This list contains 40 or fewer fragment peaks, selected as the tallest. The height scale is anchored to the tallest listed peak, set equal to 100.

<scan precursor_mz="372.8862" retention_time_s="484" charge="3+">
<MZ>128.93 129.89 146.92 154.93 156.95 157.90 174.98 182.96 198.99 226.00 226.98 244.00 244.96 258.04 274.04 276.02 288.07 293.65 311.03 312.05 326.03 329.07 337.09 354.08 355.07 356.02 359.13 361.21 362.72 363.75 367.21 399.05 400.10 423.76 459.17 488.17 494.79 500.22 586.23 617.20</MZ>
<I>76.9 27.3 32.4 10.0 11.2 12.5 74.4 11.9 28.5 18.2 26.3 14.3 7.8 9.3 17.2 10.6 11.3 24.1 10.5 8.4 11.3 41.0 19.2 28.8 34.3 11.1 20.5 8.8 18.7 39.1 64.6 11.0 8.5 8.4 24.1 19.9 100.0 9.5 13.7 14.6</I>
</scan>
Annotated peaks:
  494.79 y9(2+)
  174.98 y1
  367.21 precursor-H2O(3+)
  355.07 b4-NH3
  354.08 b4-H2O
  459.17 y8(2+)
  359.13 y3
  488.17 y4
  617.20 y5
  288.07 y2
  356.02 b4-NH3 M+1
  500.22 b5
  423.76 y7(2+)
Potential peptides: {"KAATKEEAIR": "secure, 99%"}
Mods: none
Monoisotopic mass: 1115.6299 Da
Error: +6.2 ppm
Explained intensity: 44%
Cleavages seen: 8 of 9
From protein: PTS system mannitol-specific EIICBA component (mtlA, P00550)
Organism: Escherichia coli
Neutral mass: 1115.637 Da
Order not shown by the fragments: T4-K5

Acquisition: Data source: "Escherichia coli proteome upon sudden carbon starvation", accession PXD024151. Species of origin: Escherichia coli. Conditions of this sample: material: cells. The digest was prepared with trypsin. Measured on LTQ Orbitrap Elite (CID). Fragment m/z values are accurate only to about 0.5.